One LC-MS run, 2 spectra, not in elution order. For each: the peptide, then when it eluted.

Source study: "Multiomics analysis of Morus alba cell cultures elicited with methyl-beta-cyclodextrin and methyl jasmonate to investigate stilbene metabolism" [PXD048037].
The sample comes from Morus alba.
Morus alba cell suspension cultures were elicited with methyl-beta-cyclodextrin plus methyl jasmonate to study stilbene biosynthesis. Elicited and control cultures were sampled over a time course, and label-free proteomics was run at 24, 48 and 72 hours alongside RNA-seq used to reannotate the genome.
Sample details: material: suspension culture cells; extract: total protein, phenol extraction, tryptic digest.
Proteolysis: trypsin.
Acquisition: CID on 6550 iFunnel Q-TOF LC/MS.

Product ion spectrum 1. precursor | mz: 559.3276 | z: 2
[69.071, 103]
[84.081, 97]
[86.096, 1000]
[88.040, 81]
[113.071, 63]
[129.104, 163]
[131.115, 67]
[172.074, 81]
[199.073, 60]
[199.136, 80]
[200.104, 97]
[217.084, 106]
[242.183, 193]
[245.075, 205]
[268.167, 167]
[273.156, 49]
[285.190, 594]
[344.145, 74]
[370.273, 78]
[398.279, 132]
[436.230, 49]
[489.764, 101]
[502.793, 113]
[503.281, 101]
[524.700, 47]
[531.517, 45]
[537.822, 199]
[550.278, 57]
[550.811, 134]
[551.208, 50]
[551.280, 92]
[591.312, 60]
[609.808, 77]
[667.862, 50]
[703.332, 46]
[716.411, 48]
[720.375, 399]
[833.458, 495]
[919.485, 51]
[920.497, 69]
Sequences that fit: {"IK(carb)IGINGFGR": "85%", "something unlisted": "15%"}
Ion assignments: 86.096 L/I immonium, 285.190 b2, 833.458 y8, 720.375 y7, 268.167 b2-NH3, 550.811 precursor-NH3++, 398.279 b3, 502.793 y9++, 550.278 y5, 436.230 y4
RT: 64.0 min

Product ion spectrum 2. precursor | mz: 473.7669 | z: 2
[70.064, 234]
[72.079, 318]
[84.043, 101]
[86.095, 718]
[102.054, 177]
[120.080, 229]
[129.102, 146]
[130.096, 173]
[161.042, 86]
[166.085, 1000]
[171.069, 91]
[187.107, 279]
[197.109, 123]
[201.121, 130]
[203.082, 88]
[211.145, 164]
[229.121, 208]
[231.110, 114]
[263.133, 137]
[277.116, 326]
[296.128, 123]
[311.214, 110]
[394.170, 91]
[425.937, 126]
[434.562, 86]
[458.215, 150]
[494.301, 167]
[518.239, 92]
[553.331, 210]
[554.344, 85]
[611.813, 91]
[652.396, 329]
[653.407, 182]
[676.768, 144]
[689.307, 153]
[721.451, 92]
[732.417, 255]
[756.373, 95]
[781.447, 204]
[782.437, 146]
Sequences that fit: {"DVKPIVEF": "95%"}
Ion assignments: 166.085 y1, 86.095 L/I immonium, 652.396 b6, 277.116 y2-H2O, 72.079 V immonium, 187.107 a2, 732.417 y6, 70.064 P immonium, 120.080 F immonium, 553.331 b5, 781.447 b7, 102.054 E immonium, 84.043 E-H2O immonium
RT: 66.1 min